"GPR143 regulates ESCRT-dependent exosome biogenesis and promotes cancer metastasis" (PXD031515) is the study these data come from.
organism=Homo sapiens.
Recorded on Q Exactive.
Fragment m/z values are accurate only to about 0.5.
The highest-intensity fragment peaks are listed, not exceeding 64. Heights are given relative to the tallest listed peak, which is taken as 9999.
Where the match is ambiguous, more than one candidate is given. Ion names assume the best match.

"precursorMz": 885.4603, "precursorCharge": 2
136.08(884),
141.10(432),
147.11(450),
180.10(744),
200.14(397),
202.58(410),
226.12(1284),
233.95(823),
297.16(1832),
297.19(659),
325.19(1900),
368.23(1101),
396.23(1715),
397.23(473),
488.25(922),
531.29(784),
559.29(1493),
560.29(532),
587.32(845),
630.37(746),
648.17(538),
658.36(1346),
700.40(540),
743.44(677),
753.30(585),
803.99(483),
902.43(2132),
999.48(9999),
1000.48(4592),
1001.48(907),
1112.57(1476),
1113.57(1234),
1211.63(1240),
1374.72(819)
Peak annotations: no assignments
Peptide candidates: no peptide assigned
Measured neutral mass: 1768.906 Da